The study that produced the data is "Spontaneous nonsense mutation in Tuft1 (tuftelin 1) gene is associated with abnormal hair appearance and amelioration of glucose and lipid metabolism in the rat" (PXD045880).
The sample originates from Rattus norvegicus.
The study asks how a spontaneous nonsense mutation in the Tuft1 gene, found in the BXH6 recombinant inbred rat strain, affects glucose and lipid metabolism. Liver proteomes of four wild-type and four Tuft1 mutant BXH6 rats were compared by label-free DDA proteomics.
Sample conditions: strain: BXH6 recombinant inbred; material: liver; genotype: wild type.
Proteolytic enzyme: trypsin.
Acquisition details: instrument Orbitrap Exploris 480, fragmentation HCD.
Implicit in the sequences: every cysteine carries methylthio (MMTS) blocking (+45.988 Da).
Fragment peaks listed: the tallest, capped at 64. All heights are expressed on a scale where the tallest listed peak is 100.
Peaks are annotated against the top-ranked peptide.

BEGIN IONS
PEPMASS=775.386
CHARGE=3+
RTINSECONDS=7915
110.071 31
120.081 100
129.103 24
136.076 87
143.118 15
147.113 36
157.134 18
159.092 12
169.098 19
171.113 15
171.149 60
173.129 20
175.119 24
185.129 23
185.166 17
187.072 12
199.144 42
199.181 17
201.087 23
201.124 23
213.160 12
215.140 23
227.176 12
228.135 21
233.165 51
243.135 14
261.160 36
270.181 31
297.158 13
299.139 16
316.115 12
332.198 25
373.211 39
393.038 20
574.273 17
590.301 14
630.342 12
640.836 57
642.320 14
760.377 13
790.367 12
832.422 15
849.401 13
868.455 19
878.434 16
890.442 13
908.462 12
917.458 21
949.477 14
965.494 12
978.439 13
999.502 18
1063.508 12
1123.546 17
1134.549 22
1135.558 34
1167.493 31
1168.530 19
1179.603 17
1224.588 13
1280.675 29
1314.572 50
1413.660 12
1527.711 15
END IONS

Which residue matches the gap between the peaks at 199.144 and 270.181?
The match is alanine (A): gap 71.037, residue mass 71.037.

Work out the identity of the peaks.
  110.071 immonium H
  120.081 immonium F
  136.076 immonium Y
  171.149 a2
  175.119 y1
  199.144 b2
  270.181 b3
  316.115 DAE internal
  574.273 y4
  760.377 y6
  978.439 y16(2+)
  1063.508 y18(2+)
  1167.493 y9
  1314.572 y10
  1413.660 y11
  1527.711 y12

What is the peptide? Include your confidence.
VVAVDAELNVFYEDSVHFDR
Confidence in the match: good
Other possibilities: n/a

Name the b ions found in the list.
b2 and b3.

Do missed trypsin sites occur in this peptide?
There are none.

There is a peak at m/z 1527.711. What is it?
m/z 1527.711 is identified as y12, representing the last 12 residues (NVFYEDSVHFDR), charge 1+.